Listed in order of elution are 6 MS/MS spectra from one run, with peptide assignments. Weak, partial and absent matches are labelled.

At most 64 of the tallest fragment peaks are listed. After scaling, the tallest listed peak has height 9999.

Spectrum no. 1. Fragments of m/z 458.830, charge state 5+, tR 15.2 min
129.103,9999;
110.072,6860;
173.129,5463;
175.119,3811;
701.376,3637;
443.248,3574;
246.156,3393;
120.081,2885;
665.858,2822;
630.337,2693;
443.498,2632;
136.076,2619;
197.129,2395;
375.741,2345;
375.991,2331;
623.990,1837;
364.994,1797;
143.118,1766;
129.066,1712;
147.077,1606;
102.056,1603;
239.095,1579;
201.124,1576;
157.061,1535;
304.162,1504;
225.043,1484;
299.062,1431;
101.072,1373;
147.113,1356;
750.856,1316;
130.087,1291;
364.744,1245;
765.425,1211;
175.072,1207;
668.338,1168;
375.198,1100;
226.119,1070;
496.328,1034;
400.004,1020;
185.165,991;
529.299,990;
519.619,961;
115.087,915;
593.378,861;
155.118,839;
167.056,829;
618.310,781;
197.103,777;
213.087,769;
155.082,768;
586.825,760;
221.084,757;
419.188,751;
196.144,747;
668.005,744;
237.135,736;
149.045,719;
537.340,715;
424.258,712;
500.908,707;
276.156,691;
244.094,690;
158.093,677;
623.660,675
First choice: LSSDQN(+0.98)DKAASAAREELKEAR, probability 0.55; else LSSDQ(+0.98)NDKAASAAREELKEAR, probability 0.35; else LSSDQNDKAASAAREELKEAR via the M+1 peak, probability 0.05
Source protein: Lamin-B2 (LMNB2, Q03252); Protein positions: 291-311; Measured neutral mass: 2289.114 Da
Matched peaks under the best match:
129.103,9999 ?;
110.072,6860 ?;
173.129,5463 a2;
175.119,3811 y1;
701.376,3637 y13²⁺;
443.248,3574 ?;
246.156,3393 y2;
120.081,2885 ?;
665.858,2822 y12²⁺;
630.337,2693 y11²⁺;
443.498,2632 ?;
136.076,2619 ?;
197.129,2395 ?;
375.741,2345 ?;
375.991,2331 ?;
623.990,1837 ?;
364.994,1797 ?;
143.118,1766 ?;
129.066,1712 ?;
147.077,1606 ?;
102.056,1603 immonium E;
239.095,1579 ?;
201.124,1576 b2;
157.061,1535 ?;
304.162,1504 ?;
225.043,1484 ?;
299.062,1431 ?;
101.072,1373 immonium Q;
147.113,1356 ?;
750.856,1316 ?;
130.087,1291 ?;
364.744,1245 ?;
765.425,1211 y14²⁺;
175.072,1207 ?;
668.338,1168 y18³⁺;
375.198,1100 y3;
226.119,1070 ?;
496.328,1034 ?;
400.004,1020 ?;
185.165,991 ?;
529.299,990 ?;
519.619,961 ?;
115.087,915 ?;
593.378,861 ?;
155.118,839 ?;
167.056,829 ?;
618.310,781 ?;
197.103,777 ?;
213.087,769 ?;
155.082,768 ?;
586.825,760 y10²⁺;
221.084,757 ?;
419.188,751 ?;
196.144,747 ?;
668.005,744 ?;
237.135,736 ?;
149.045,719 ?;
537.340,715 ?;
424.258,712 ?;
500.908,707 ?;
276.156,691 ?;
244.094,690 ?;
158.093,677 y1-NH3;
623.660,675 ?

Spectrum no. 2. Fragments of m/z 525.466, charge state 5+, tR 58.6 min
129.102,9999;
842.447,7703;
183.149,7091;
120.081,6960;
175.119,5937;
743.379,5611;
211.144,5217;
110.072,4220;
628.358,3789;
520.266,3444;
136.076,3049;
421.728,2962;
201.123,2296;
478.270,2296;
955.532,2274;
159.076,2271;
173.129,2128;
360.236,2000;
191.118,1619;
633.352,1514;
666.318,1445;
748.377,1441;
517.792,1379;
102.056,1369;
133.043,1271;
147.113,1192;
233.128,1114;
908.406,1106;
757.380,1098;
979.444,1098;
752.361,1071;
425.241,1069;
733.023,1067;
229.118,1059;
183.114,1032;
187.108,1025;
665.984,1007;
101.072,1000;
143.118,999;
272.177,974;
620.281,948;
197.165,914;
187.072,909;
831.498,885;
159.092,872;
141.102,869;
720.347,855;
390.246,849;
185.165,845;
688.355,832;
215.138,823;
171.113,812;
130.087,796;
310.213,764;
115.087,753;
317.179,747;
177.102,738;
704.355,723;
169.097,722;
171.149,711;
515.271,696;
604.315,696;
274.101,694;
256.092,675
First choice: KLDASILEDRDKPYAC(+57.02)DIC(+57.02)GKR, probability 0.90
Calculated mass: 2622.2894 Da; Source protein: Zinc finger protein ubi-d4 (DPF2, Q92785); Protein positions: 196-217; Measured neutral mass: 2622.294 Da
Matched peaks:
129.102,9999 ?;
842.447,7703 ?;
183.149,7091 ?;
120.081,6960 ?;
175.119,5937 y1;
743.379,5611 ?;
211.144,5217 ?;
110.072,4220 ?;
628.358,3789 ?;
520.266,3444 y4;
136.076,3049 immonium Y;
421.728,2962 ?;
201.123,2296 ?;
478.270,2296 ?;
955.532,2274 ?;
159.076,2271 ?;
173.129,2128 ?;
360.236,2000 y3;
191.118,1619 ?;
633.352,1514 y5;
666.318,1445 y16³⁺ isotope;
748.377,1441 y6;
517.792,1379 ?;
102.056,1369 immonium E;
133.043,1271 immonium C(cam);
147.113,1192 ?;
233.128,1114 ?;
908.406,1106 y7;
757.380,1098 ?;
979.444,1098 y8;
752.361,1071 ?;
425.241,1069 ?;
733.023,1067 ?;
229.118,1059 ?;
183.114,1032 ?;
187.108,1025 ?;
665.984,1007 y16³⁺;
101.072,1000 ?;
143.118,999 ?;
272.177,974 ?;
620.281,948 y10²⁺;
197.165,914 ?;
187.072,909 ?;
831.498,885 ?;
159.092,872 ?;
141.102,869 ?;
720.347,855 ?;
390.246,849 ?;
185.165,845 ?;
688.355,832 ?;
215.138,823 ?;
171.113,812 ?;
130.087,796 ?;
310.213,764 ?;
115.087,753 ?;
317.179,747 y5²⁺;
177.102,738 ?;
704.355,723 ?;
169.097,722 ?;
171.149,711 ?;
515.271,696 ?;
604.315,696 ?;
274.101,694 internal-DAS;
256.092,675 internal-DAS-H2O

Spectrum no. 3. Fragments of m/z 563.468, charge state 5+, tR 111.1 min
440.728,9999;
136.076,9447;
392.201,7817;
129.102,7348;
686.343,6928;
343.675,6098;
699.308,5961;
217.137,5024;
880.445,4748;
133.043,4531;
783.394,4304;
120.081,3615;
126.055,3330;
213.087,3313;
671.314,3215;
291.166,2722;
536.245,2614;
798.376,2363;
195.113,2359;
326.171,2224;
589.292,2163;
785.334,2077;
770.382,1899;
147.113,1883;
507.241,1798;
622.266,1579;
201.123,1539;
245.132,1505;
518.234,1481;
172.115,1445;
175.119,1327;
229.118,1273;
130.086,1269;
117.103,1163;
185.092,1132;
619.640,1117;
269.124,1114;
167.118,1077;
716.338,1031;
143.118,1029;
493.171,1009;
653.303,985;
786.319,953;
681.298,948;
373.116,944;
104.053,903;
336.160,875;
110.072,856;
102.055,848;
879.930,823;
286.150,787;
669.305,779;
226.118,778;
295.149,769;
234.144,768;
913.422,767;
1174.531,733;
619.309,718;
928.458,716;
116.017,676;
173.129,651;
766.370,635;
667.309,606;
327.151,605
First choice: ERYSYVC(+57.02)PDLVKEFNKYDTDGSK, probability 0.99
Calculated mass: 2812.3014 Da; Source protein: Actin-related protein 3 (ACTR3, P61158); Protein positions: 229-251; Measured neutral mass: 2812.304 Da
Matched peaks:
440.728,9999 ?;
136.076,9447 immonium Y;
392.201,7817 ?;
129.102,7348 y1-H2O;
686.343,6928 ?;
343.675,6098 ?;
699.308,5961 b5;
217.137,5024 ?;
880.445,4748 ?;
133.043,4531 immonium C(cam);
783.394,4304 ?;
120.081,3615 immonium F;
126.055,3330 ?;
213.087,3313 ?;
671.314,3215 a5;
291.166,2722 y3;
536.245,2614 b4;
798.376,2363 b6;
195.113,2359 ?;
326.171,2224 internal-PDL;
589.292,2163 ?;
785.334,2077 y7;
770.382,1899 a6;
147.113,1883 y1;
507.241,1798 y5;
622.266,1579 y6;
201.123,1539 ?;
245.132,1505 ?;
518.234,1481 b4-H2O;
172.115,1445 ?;
175.119,1327 ?;
229.118,1273 ?;
130.086,1269 y1-NH3;
117.103,1163 ?;
185.092,1132 ?;
619.640,1117 y16³⁺ isotope;
269.124,1114 b2-NH3;
167.118,1077 ?;
716.338,1031 y12²⁺;
143.118,1029 ?;
493.171,1009 ?;
653.303,985 ?;
786.319,953 ?;
681.298,948 b5-H2O;
373.116,944 internal-C(+57.02)PD;
104.053,903 ?;
336.160,875 ?;
110.072,856 ?;
102.055,848 a1;
879.930,823 y15²⁺;
286.150,787 b2;
669.305,779 ?;
226.118,778 ?;
295.149,769 ?;
234.144,768 y2;
913.422,767 y8;
1174.531,733 y10;
619.309,718 y16³⁺;
928.458,716 y16²⁺;
116.017,676 ?;
173.129,651 ?;
766.370,635 ?;
667.309,606 ?;
327.151,605 ?

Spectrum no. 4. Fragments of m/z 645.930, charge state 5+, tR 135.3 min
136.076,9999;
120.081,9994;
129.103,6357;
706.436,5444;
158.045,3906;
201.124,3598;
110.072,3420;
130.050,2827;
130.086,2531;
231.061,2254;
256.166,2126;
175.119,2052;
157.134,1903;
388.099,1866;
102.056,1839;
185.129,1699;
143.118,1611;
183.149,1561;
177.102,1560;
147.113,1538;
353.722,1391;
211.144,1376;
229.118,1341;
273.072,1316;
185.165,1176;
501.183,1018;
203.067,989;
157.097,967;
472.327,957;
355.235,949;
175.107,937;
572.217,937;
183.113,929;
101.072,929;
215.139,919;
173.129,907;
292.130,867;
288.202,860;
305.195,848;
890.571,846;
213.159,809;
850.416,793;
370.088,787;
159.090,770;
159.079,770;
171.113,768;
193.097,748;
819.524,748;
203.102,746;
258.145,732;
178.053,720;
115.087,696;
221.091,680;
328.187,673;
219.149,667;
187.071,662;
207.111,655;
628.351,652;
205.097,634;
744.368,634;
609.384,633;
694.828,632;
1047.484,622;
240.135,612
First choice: (+42.01)-TTGIVMDSGDGVTHTVPIYEGYALPHAILR, probability 0.60
Measured neutral mass: 3224.614 Da
Matched peaks:
136.076,9999 immonium Y;
120.081,9994 ?;
129.103,6357 ?;
706.436,5444 y6;
158.045,3906 ?;
201.124,3598 ?;
110.072,3420 immonium H;
130.050,2827 ?;
130.086,2531 ?;
231.061,2254 ?;
256.166,2126 ?;
175.119,2052 y1;
157.134,1903 ?;
388.099,1866 ?;
102.056,1839 immonium E;
185.129,1699 ?;
143.118,1611 ?;
183.149,1561 ?;
177.102,1560 ?;
147.113,1538 ?;
353.722,1391 y6²⁺;
211.144,1376 ?;
229.118,1341 ?;
273.072,1316 ?;
185.165,1176 ?;
501.183,1018 ?;
203.067,989 ?;
157.097,967 ?;
472.327,957 y4;
355.235,949 ?;
175.107,937 ?;
572.217,937 ?;
183.113,929 ?;
101.072,929 ?;
215.139,919 ?;
173.129,907 ?;
292.130,867 internal-GYA;
288.202,860 y2;
305.195,848 y5²⁺;
890.571,846 y8;
213.159,809 ?;
850.416,793 ?;
370.088,787 ?;
159.090,770 ?;
159.079,770 ?;
171.113,768 ?;
193.097,748 ?;
819.524,748 y7;
203.102,746 ?;
258.145,732 internal-GVT;
178.053,720 ?;
115.087,696 ?;
221.091,680 ?;
328.187,673 ?;
219.149,667 ?;
187.071,662 ?;
207.111,655 ?;
628.351,652 ?;
205.097,634 ?;
744.368,634 ?;
609.384,633 y5;
694.828,632 ?;
1047.484,622 ?;
240.135,612 internal-GVT-H2O

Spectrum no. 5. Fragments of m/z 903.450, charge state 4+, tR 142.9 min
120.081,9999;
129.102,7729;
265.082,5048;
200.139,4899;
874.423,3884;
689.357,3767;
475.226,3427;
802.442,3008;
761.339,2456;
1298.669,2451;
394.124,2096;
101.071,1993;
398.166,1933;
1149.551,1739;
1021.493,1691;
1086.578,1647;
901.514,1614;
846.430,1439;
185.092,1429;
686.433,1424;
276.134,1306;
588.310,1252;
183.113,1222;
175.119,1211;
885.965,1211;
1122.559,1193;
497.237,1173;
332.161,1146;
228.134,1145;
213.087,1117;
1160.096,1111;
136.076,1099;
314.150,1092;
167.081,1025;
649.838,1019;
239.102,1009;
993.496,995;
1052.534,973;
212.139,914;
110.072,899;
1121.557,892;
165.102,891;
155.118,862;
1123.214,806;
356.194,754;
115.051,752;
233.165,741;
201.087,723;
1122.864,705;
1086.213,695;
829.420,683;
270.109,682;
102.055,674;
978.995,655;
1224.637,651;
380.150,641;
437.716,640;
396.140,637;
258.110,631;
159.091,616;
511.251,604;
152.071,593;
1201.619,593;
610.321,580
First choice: NLQEAEEWYKSKFADLSEAANRNNDALRQAK via the M+1 peak, probability 0.90
Calculated mass: 3608.7608 Da; Source protein: Vimentin (VIM, P08670); Protein positions: 283-313; Measured neutral mass: 3609.771 Da (M+1 peak)
Matched peaks:
120.081,9999 immonium F;
129.102,7729 y1-H2O;
265.082,5048 ?;
200.139,4899 a2;
874.423,3884 ?;
689.357,3767 ?;
475.226,3427 ?;
802.442,3008 ?;
761.339,2456 ?;
1298.669,2451 ?;
394.124,2096 ?;
101.071,1993 immonium Q;
398.166,1933 ?;
1149.551,1739 ?;
1021.493,1691 ?;
1086.578,1647 ?;
901.514,1614 ?;
846.430,1439 ?;
185.092,1429 ?;
686.433,1424 y6;
276.134,1306 ?;
588.310,1252 ?;
183.113,1222 ?;
175.119,1211 ?;
885.965,1211 y16²⁺;
1122.559,1193 ?;
497.237,1173 ?;
332.161,1146 ?;
228.134,1145 b2;
213.087,1117 ?;
1160.096,1111 y21²⁺;
136.076,1099 immonium Y;
314.150,1092 ?;
167.081,1025 ?;
649.838,1019 ?;
239.102,1009 ?;
993.496,995 ?;
1052.534,973 y19²⁺;
212.139,914 ?;
110.072,899 ?;
1121.557,892 ?;
165.102,891 ?;
155.118,862 ?;
1123.214,806 ?;
356.194,754 b3;
115.051,752 ?;
233.165,741 ?;
201.087,723 ?;
1122.864,705 ?;
1086.213,695 ?;
829.420,683 y15²⁺;
270.109,682 ?;
102.055,674 immonium E;
978.995,655 y18²⁺;
1224.637,651 ?;
380.150,641 ?;
437.716,640 ?;
396.140,637 ?;
258.110,631 ?;
159.091,616 immonium W;
511.251,604 ?;
152.071,593 ?;
1201.619,593 ?;
610.321,580 ?

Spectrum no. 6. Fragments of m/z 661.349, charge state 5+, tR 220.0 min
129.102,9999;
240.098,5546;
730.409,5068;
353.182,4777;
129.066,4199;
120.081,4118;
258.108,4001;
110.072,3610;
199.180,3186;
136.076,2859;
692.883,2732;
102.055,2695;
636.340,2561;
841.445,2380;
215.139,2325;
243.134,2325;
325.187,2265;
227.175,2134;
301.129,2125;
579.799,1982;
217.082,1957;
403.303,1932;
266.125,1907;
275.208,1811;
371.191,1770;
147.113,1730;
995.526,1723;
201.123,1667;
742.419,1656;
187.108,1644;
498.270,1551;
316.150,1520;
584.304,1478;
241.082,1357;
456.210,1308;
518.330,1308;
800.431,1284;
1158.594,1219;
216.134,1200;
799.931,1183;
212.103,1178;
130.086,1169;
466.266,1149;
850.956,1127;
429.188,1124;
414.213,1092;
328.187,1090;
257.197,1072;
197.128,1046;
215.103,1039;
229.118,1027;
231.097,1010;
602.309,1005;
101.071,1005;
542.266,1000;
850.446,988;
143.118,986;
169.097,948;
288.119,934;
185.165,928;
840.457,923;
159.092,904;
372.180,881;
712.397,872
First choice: EQILEEFSKVTEGLTDVILYHQPDDKKK, probability 0.99
Calculated mass: 3301.7082 Da; Source protein: Heterogeneous nuclear ribonucleoprotein Q (SYNCRIP, O60506); Protein positions: 257-284; Measured neutral mass: 3301.709 Da
Matched peaks:
129.102,9999 y1-H2O;
240.098,5546 b2-H2O;
730.409,5068 y6;
353.182,4777 b3-H2O;
129.066,4199 ?;
120.081,4118 immonium F;
258.108,4001 b2;
110.072,3610 immonium H;
199.180,3186 internal-IL-CO;
136.076,2859 immonium Y;
692.883,2732 y11²⁺;
102.055,2695 a1;
636.340,2561 y10²⁺;
841.445,2380 y7-NH3;
215.139,2325 internal-LT;
243.134,2325 internal-LE;
325.187,2265 ?;
227.175,2134 internal-IL;
301.129,2125 internal-YH;
579.799,1982 y9²⁺;
217.082,1957 internal-TD;
403.303,1932 y3;
266.125,1907 internal-HQ;
275.208,1811 y2;
371.191,1770 b3;
147.113,1730 y1;
995.526,1723 y8;
201.123,1667 internal-VT;
742.419,1656 y12²⁺;
187.108,1644 internal-DV-CO;
498.270,1551 y8²⁺;
316.150,1520 internal-TDV;
584.304,1478 internal-PDDKK;
241.082,1357 b2-NH3;
456.210,1308 internal-PDDK;
518.330,1308 y4;
800.431,1284 y13²⁺ isotope;
1158.594,1219 y9;
216.134,1200 internal-SK;
799.931,1183 y13²⁺;
212.103,1178 ?;
130.086,1169 y1-NH3;
466.266,1149 b4-H2O;
850.956,1127 ?;
429.188,1124 internal-YHQ;
414.213,1092 internal-LYH;
328.187,1090 internal-DVI;
257.197,1072 y2-H2O;
197.128,1046 internal-LT-H2O;
215.103,1039 internal-DV;
229.118,1027 ?;
231.097,1010 internal-TE;
602.309,1005 ?;
101.071,1005 immonium Q;
542.266,1000 ?;
850.446,988 ?;
143.118,986 ?;
169.097,948 ?;
288.119,934 internal-TEG;
185.165,928 ?;
840.457,923 y7-H2O;
159.092,904 ?;
372.180,881 internal-LEE;
712.397,872 y6-H2O

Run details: Material from Homo sapiens was analysed. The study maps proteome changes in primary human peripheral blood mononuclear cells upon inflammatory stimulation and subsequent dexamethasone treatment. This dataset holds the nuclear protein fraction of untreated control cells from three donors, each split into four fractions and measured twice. Conditions of this sample: material: peripheral blood mononuclear cells; treatment: untreated control; extract: nuclear proteins; method: Q Exactive LC-MS/MS. Peptides were generated by digestion with trypsin. Which fragmentation method? HCD.